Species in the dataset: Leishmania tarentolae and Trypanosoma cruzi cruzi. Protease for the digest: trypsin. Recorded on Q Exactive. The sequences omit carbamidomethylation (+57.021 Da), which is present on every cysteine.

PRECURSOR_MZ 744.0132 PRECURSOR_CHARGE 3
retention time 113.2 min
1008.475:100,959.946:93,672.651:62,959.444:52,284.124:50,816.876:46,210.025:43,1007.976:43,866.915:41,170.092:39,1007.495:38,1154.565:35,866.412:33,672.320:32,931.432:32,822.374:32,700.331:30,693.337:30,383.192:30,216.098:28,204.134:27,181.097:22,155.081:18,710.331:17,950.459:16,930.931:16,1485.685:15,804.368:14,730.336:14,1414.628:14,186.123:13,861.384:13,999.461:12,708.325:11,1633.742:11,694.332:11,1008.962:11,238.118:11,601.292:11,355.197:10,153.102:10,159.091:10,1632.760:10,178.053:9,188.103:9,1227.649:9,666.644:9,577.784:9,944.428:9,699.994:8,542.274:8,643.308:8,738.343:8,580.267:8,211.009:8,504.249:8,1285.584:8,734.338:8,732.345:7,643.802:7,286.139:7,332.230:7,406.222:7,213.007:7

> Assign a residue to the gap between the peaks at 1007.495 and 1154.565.
Here the gap is 147.070, a match for phenylalanine (F) with its residue mass of 147.068.

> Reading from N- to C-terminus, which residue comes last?
K, lysine.

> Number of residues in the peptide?
Residues: 22.

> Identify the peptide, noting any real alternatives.
GGTPGEVFAEMFGKEGGCSKGK
Confidence: high, 99%
Competing matches: none

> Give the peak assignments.
  186.123 y2-H2O
  188.103 a3
  204.134 y2
  216.098 b3
  284.124 int(PGE)
  286.139 int(GEV)
  332.230 y3
  383.192 int(PGEV)
  504.249 y10²⁺
  577.784 y11²⁺
  580.267 b7-H2O
  643.308 y12²⁺
  672.320 y19³⁺
  672.651 y19³⁺+i
  693.337 y7
  734.338 y14-H2O²⁺
  738.343 precursor-NH3³⁺
  804.368 y8-H2O
  816.876 y15²⁺
  822.374 y8
  866.412 y16²⁺
  866.915 y16²⁺+i
  930.931 y17²⁺
  931.432 y17²⁺+i
  950.459 y9
  959.444 y18²⁺
  959.946 y18²⁺+i
  999.461 y19-NH3²⁺
  1007.495 y10
  1007.976 y19²⁺
  1008.475 y19²⁺+i
  1154.565 y11
  1285.584 y12
  1414.628 y13
  1485.685 y14
  1632.760 y15
  1633.742 b17-H2O